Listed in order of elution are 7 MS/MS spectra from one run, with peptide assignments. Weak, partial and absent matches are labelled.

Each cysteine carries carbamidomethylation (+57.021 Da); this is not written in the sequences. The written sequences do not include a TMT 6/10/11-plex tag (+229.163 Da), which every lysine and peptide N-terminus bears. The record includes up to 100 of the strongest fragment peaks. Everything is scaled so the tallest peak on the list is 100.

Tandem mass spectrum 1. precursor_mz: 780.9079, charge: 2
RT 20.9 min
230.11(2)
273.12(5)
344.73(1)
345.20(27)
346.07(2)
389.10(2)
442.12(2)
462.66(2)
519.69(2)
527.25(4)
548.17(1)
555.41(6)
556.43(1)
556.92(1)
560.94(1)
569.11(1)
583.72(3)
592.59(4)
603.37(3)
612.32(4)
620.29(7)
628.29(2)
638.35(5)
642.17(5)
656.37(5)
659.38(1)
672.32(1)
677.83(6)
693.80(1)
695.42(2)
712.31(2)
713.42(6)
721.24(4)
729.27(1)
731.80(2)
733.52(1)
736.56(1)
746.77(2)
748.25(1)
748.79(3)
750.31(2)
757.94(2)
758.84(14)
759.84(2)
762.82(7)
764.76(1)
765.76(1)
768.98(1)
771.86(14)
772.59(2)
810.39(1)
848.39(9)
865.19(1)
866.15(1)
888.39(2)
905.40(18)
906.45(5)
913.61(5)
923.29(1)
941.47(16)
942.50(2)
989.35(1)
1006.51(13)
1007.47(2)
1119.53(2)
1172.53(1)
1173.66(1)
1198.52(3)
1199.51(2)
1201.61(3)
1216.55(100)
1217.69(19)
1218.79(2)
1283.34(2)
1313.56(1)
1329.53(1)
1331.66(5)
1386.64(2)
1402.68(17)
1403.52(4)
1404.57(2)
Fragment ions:
  1216.55 y11
  345.20 b1
  1217.69 y11+i
  905.40 y8
  941.47 b7
  771.86 precursor-18^2
  1006.51 y9
  848.39 y7
  620.29 y5
  555.41 b3
  713.42 b5
  638.35 b4-18
  906.45 y8+i
  656.37 b4
  527.25 a3
  1198.52 y11-18
  603.37 y5-17
  1201.61 b9
  1119.53 y10
  1386.64 b11
  442.12 b2
  942.50 b7+i
  1199.51 y11-18+i
  1007.47 y9+i
  556.43 b3+i
Candidates:
1) DPLTGPMPYQGR [confident]
Precursor mass error: +2.8 ppm

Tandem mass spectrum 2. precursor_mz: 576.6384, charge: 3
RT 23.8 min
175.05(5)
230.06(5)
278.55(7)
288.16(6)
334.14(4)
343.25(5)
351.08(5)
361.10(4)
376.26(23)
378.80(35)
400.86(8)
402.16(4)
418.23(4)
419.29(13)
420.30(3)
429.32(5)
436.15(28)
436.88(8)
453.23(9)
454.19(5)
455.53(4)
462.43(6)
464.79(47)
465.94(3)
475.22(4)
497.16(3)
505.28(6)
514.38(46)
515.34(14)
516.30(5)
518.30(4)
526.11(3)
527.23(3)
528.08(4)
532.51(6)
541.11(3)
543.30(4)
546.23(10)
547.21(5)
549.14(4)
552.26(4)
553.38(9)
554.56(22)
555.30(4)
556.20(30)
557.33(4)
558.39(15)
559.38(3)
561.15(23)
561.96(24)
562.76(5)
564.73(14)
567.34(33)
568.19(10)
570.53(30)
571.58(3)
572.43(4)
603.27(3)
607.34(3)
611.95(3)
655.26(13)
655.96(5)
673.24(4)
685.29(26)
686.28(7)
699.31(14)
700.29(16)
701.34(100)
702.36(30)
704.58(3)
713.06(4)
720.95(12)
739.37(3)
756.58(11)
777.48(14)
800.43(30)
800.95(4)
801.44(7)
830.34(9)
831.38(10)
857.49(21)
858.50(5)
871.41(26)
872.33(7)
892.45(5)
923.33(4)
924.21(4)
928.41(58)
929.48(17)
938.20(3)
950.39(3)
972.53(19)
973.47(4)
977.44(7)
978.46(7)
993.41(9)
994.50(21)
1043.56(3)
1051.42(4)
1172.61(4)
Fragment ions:
  701.34 b5
  928.41 y8
  464.79 y8^2
  514.38 y9^2
  378.80 y6^2
  556.20 y4
  702.36 b5+i
  570.53 precursor-18^3
  800.43 b6
  436.15 y7^2
  871.41 y7
  685.29 y5
  857.49 b7
  972.53 b8
  929.48 y8+i
  777.48 b13^2
  419.29 y3
  720.95 b12^2
  686.28 y5+i
  872.33 y7+i
  288.16 y2
  175.05 y1
  858.50 b7+i
  973.47 b8+i
  572.43 b4
  557.33 y4+i
  1172.61 b10
  1043.56 b9
  607.34 y11^2
  739.37 y6-17
Candidates:
1) ATLGEVGN[+0.9840]AEHMLR [confident]
Precursor mass error: +3.4 ppm

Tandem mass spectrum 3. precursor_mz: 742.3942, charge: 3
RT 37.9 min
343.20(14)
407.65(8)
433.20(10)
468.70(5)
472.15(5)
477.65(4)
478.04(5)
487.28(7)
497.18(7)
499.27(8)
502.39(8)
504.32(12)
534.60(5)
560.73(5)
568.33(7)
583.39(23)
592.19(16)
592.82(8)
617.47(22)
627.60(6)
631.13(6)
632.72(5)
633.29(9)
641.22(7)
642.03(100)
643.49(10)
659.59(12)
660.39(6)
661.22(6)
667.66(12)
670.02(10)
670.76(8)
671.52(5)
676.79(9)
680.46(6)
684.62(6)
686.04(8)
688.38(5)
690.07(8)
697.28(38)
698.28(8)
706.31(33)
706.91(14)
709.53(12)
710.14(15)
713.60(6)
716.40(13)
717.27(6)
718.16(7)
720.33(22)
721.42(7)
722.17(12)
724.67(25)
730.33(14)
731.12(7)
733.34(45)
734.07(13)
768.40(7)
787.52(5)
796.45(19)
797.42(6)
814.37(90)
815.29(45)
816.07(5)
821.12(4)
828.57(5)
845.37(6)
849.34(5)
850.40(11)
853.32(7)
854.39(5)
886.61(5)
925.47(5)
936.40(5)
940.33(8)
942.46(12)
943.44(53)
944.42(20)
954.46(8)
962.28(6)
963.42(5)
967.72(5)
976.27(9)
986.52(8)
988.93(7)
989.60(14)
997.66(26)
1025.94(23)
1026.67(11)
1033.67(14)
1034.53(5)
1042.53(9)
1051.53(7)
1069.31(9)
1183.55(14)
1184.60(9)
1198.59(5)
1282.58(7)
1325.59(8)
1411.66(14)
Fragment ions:
  642.03 b11^2
  814.37 y7
  943.44 y8
  815.29 y7+i
  697.28 b12-18^2
  706.31 b12^2
  583.39 b10-18^2
  1025.94 b18^2
  944.42 y8+i
  796.45 b5
  592.19 b10^2
  1411.66 b12
  343.20 b1
  1183.55 b10
  942.46 y18^2
  1184.60 b10+i
  1042.53 y9
  407.65 y7^2
  954.46 b7
  502.39 y4
  768.40 a5
  568.33 b3
  1051.53 b9-17
  1282.58 b11
  472.15 y8^2
  925.47 y8-18
Candidates:
1) LPQVEGTGGDVQ[+0.9840]PSQDLVR [confident]
Precursor mass error: +3.1 ppm

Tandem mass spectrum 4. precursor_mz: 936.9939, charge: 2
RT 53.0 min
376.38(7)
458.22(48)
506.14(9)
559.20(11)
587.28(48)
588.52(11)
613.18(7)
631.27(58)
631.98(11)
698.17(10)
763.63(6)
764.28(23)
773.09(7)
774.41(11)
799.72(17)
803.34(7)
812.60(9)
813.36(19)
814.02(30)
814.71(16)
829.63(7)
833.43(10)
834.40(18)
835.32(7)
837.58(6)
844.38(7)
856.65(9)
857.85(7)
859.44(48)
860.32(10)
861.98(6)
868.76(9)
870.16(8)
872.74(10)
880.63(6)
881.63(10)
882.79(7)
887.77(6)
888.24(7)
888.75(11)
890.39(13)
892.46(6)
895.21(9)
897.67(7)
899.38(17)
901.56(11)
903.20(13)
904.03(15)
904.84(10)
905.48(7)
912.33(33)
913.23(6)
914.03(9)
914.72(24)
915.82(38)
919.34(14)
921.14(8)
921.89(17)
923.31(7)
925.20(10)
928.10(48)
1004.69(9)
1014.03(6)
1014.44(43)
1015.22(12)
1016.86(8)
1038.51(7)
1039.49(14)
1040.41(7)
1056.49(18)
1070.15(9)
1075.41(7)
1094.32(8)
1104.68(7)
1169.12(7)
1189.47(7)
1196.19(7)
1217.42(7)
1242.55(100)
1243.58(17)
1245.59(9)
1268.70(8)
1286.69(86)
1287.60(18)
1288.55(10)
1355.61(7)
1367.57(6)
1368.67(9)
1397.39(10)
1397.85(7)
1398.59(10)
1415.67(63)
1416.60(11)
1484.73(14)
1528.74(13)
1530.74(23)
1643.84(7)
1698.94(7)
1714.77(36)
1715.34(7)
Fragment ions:
  1242.55 b9
  1286.69 y11
  1415.67 y12
  631.27 y5
  587.28 b3
  458.22 b2
  859.44 y7
  928.10 precursor-18^2
  1014.44 b7
  1530.74 y13
  1287.60 y11+i
  1243.58 b9+i
  899.38 b6
  1484.73 b11
  559.20 a3
  1416.60 y12+i
  860.32 y7+i
  1268.70 y11-18
  1698.94 b13
  1355.61 b10
  1189.47 y10
Candidates:
1) LDEPTNDLDIETLR [confident]
Precursor mass error: +2.8 ppm

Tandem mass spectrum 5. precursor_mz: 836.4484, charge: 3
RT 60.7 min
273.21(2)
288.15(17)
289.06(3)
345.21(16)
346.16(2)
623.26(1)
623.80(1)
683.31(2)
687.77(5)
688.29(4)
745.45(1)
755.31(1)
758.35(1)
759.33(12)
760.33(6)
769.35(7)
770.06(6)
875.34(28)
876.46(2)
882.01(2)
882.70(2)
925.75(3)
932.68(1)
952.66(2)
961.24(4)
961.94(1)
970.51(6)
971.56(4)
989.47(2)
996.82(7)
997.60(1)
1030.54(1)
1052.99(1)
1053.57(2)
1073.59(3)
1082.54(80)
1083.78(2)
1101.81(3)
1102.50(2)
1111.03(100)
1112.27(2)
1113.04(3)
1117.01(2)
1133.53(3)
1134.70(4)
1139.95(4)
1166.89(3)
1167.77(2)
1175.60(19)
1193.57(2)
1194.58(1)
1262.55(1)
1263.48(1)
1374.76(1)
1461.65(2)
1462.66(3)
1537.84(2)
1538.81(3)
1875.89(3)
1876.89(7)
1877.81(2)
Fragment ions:
  1111.03 b15^2
  1082.54 y16^2
  875.34 y13^2
  288.15 y2
  345.21 b1
  759.33 b4
  769.35 b8^2
  996.82 b13^2
  970.51 y9
  961.24 b12^2
  971.56 y9+i
  1133.53 y10
  1538.81 b8+i
  925.75 b11^2
  1537.84 b8
  989.47 y15^2
  1262.55 y11
Candidates:
1) N[+0.9840]WIDKEEYPQSAAIDLR [fairly confident]
Precursor mass error: +5.0 ppm

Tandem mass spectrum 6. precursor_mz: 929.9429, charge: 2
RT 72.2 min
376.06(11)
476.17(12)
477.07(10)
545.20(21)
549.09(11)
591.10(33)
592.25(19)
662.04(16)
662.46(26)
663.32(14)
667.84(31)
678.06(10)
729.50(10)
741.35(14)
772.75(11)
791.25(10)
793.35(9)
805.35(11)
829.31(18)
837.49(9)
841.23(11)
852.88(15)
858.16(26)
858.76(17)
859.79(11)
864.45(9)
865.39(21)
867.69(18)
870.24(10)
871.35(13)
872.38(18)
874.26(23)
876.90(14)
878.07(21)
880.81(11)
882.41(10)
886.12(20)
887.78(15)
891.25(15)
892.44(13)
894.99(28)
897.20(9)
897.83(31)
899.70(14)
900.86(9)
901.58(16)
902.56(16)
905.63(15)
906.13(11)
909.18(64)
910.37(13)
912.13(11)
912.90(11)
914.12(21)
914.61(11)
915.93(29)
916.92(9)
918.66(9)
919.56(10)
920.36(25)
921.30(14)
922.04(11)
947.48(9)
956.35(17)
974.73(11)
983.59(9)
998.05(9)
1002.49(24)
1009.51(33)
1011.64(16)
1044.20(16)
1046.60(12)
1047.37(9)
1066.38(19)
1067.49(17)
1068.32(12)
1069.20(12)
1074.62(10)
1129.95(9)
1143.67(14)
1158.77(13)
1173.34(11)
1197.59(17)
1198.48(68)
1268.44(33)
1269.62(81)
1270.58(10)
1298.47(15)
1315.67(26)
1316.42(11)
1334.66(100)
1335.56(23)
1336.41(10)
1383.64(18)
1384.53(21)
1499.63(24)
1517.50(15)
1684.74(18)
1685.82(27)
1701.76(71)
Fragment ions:
  591.10 b3
  1268.44 y10
  662.46 y5 or b4
  1066.38 b7
  1383.64 y11
  1684.74 b12
  1197.59 y9 or b8
  476.17 b2
  791.25 b5
  919.56 b6
  793.35 y6
Candidates:
1) MDDAEQFMPNYLR [leaning]

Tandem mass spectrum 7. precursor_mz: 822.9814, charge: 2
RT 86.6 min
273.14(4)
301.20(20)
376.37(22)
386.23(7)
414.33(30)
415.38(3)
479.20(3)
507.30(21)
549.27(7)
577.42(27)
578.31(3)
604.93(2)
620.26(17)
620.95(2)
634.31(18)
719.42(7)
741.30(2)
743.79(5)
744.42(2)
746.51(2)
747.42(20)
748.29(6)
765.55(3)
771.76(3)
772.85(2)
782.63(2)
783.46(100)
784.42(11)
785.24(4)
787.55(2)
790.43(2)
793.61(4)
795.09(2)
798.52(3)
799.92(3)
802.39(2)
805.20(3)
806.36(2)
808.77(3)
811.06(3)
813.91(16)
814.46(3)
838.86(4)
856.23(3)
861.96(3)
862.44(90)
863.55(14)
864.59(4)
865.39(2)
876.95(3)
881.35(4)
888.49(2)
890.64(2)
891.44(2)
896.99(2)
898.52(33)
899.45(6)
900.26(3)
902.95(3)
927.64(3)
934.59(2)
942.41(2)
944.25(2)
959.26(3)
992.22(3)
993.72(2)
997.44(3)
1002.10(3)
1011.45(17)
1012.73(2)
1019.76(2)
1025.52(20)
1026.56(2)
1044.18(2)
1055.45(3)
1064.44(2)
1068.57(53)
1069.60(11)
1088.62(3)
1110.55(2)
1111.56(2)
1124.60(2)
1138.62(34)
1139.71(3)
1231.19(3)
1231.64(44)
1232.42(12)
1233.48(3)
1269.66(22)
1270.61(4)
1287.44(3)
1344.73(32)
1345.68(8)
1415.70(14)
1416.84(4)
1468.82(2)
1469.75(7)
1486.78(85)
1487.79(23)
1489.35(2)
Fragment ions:
  783.46 y4
  862.44 b6
  1068.57 y7
  1231.64 y8
  1138.62 b8
  898.52 y5
  1344.73 y9
  414.33 b2
  577.42 b3
  1269.66 b9
  376.37 y1
  507.30 y2
  301.20 b1
  747.42 b5
  1025.52 b7
  634.31 b4
  620.26 y3
  1011.45 y6
  813.91 precursor-18^2
  863.55 b6+i
  784.42 y4+i
  1069.60 y7+i
  1345.68 y9+i
  549.27 a3
  719.42 a5
  386.23 a2
  899.45 y5+i
  748.29 b5+i
  1270.61 b9+i
  273.14 a1
  578.31 b3+i
  415.38 b2+i
  1139.71 b8+i
  1026.56 b7+i
Candidates:
1) ALYGIDYLMK [confident]
Precursor mass error: +7.3 ppm

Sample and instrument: Sample: Escherichia coli. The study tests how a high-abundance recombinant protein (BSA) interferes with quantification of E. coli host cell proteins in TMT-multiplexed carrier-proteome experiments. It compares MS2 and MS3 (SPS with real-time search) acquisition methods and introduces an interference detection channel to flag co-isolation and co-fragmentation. Experimental condition: strain: DH5-alpha; material: cell lysate digest; medium: LB broth. Protein cleavage by trypsin. Instrument: Orbitrap Fusion, CID. Expect fragment mass errors of up to 0.5 m/z.